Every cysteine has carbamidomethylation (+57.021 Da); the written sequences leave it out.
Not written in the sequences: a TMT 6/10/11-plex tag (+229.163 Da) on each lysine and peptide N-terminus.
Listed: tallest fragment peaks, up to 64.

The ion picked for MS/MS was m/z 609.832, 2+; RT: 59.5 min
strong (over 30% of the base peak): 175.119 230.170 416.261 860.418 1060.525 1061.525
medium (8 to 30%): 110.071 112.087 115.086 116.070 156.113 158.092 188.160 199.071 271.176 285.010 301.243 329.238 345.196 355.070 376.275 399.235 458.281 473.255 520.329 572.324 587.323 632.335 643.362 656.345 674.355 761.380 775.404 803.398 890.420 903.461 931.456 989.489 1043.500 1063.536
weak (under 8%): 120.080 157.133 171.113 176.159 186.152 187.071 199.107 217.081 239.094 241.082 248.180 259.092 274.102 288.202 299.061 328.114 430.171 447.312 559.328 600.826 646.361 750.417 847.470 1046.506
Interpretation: VEESEGALR, probability 99%
PTMs: only the fixed ones | Chemical formula: C48[13C]4H88N13[15N]O19 | Monoisotopic mass: 1217.6455 Da | Backbone bonds with an ion: 8 of 8 | Taxon: Homo sapiens | Measured neutral mass: 1217.649 Da | Order not shown by the fragments: none
Interpreted peaks: 112.087 (imm(R-NH3)) | 158.092 (y(1)-NH3) | 175.119 (y(1)) | 187.071 (int EG) | 199.071 (int ES-H2O) | 217.081 (int ES) | 230.170 (tag ion) | 241.082 (int EE-H2O) | 259.092 (int EE) | 271.176 (y(2)-NH3) | 274.102 (int SEG) | 288.202 (y(2)) | 301.243 (a(1)) | 329.238 (b(1)) | 399.235 (y(4)-NH3) | 416.261 (y(4)) | 458.281 (b(2)) | 559.328 (a(3)) | 587.323 (b(3)) | 600.826 (precursor-H2O^2) | 632.335 (y(6)) | 646.361 (a(4)) | 656.345 (b(4)-H2O) | 674.355 (b(4)) | 761.380 (y(7)) | 775.404 (a(5)) | 803.398 (b(5)) | 860.418 (b(6)) | 890.420 (y(8)) | 903.461 (a(7)) | 931.456 (b(7))

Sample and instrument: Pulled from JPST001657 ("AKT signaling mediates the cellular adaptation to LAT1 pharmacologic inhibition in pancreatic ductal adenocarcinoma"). Sample source (organism): Homo sapiens. Sample details: strain: MIA PaCa-2; material: cells. The peptides result from digestion with trypsin. MS instrument: Q Exactive.